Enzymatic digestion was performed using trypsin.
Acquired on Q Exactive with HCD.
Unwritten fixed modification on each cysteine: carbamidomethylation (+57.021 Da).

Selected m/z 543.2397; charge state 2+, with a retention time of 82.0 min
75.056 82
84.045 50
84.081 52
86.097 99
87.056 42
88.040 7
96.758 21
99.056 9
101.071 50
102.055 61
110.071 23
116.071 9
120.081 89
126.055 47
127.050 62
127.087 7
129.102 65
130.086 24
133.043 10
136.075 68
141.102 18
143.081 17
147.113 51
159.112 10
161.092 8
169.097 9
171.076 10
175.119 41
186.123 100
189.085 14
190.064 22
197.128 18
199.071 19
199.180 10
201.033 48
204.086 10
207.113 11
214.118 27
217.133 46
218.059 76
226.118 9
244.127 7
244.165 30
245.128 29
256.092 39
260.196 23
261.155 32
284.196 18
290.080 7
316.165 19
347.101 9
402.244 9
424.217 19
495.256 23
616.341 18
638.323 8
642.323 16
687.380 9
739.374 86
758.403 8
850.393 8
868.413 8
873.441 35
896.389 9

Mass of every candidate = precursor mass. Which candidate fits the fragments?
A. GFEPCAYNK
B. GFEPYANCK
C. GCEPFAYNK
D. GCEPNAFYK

C; GCEPFAYNK. The counts of b and y ions that match are 4 for A, 1 for B, 9 for C and 6 for D.

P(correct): 99%
Peak identities: 147.113: y1, 261.155: y2, 424.217: y3, 495.256: y4, 642.323: y5, 739.374: y6, 868.413: y7, 218.059: b2, 347.101: b3, 129.102: y1-H2O, 130.086: y1-NH3, 244.127: y2-NH3, 190.064: a2, 316.165: internal PFA, 84.045: Imm-E-H2O, 84.081: Imm-K-NH3, 87.056: Imm-N, 102.055: Imm-E, 120.081: Imm-F, 133.043: Imm-C(cam), 136.075: Imm-Y